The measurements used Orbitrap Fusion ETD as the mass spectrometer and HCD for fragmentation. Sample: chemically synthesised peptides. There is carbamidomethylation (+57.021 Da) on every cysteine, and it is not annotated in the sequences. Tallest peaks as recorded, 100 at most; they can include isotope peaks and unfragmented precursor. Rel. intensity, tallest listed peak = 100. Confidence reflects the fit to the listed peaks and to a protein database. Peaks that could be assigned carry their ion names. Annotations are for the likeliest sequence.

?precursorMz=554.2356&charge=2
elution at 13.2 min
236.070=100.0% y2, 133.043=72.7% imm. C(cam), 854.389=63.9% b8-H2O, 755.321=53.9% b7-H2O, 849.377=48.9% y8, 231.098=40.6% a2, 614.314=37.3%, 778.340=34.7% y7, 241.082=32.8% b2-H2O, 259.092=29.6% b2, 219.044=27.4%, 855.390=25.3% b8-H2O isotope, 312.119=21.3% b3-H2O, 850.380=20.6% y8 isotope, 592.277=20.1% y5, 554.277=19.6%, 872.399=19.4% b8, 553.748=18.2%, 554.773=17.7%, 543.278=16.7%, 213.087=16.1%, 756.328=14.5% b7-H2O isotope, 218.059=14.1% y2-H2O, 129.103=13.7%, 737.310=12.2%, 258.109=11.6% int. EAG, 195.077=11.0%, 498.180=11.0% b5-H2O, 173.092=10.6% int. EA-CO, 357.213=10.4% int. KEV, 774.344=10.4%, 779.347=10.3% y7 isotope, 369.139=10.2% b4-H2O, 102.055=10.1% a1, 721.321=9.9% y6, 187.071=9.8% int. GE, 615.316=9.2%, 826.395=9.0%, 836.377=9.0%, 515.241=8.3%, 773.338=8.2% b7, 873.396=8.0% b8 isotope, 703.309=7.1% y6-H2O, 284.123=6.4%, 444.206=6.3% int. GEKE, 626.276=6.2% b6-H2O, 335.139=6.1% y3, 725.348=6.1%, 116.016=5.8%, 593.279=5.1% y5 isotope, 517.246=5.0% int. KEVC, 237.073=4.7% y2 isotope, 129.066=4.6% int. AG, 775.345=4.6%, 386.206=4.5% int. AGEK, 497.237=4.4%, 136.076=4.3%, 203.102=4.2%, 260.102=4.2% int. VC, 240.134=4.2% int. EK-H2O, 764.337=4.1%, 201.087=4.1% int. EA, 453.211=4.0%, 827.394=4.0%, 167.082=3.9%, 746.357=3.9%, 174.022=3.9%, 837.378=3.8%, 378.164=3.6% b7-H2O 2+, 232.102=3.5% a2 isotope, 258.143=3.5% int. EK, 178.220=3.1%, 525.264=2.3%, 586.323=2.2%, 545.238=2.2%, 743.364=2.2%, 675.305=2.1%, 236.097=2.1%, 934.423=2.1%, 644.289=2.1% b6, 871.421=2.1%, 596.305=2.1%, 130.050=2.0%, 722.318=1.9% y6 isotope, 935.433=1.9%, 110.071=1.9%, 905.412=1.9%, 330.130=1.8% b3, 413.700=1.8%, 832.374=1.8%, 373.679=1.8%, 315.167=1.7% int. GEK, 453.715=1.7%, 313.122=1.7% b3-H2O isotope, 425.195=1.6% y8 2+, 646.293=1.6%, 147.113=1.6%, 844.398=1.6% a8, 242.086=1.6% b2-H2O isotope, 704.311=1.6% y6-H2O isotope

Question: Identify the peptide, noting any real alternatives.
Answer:
- EEAGEKEVCG: firm

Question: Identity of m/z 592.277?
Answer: Ion: y5. m/z: 592.277. Corresponds to the last 5 residues (KEVCG), charge 1+.

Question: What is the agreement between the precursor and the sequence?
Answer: theoretical_mz=554.2348; error=+1.5 ppm.

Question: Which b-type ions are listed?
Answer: b2, b3, b6, b7 and b8.